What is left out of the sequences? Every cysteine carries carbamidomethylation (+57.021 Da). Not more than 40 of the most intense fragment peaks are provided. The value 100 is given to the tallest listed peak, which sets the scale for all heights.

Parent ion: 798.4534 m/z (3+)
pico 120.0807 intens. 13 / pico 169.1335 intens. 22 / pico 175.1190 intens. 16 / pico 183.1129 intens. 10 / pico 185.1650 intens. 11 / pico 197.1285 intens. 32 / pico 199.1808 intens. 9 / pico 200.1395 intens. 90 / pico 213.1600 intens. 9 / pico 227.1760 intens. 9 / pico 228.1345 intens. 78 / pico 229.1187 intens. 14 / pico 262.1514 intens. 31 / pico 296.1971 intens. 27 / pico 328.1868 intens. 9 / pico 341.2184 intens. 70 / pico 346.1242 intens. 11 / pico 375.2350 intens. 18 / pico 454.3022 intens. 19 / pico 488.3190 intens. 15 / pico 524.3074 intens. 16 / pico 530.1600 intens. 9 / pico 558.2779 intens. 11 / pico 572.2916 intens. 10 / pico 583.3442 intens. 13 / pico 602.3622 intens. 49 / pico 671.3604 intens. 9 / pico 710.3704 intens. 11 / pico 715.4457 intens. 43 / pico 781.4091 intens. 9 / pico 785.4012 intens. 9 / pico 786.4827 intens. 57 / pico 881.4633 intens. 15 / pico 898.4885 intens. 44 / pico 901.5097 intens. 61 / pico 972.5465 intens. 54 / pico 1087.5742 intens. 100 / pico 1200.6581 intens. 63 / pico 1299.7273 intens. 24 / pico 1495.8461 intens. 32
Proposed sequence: NILIETDVPVVLDADALNLISR
ID confidence: probable, 90%
Other contenders: n/a
Elemental formula: C106H181N27O35
Calculated monoisotopic mass: 2392.3213 Da
Error: +7.1 ppm
Share of listed intensity explained: 93%
Cleavages seen: 17 of 21
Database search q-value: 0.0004
Organism: Dehalobacter restrictus
Order not shown by the fragments: N1-I2, T6-V8, P9-V10
Peak assignments: 1087.57 y10, 200.14 a2, 228.13 b2, 341.22 b3, 1200.66 y11, 901.51 y8, 786.48 y7, 972.55 y9, 602.36 y5, 898.49 b8, 715.45 y6, 1495.85 y14, 197.13 int. VP, 262.15 y2, 296.20 int. VPV, 1299.73 y12, 169.13 int. VP-CO, 454.30 b4, 375.24 y3, 175.12 y1, 524.31 int. PVVLD, 488.32 y4, 881.46 b8-NH3, 229.12 int. LD, 583.34 b5, 185.17 int. VL-CO, 346.12 int. ETD, 199.18 int. IL-CO, 328.19 int. VLD, 781.41 b7-H2O, 227.18 int. IL, 213.16 int. VL

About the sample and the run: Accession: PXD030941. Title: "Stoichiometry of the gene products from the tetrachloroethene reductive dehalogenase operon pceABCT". Taxon: Dehalobacter restrictus. Digestion enzyme: trypsin. MS instrument: Orbitrap Exploris 480 | fragmentation: HCD.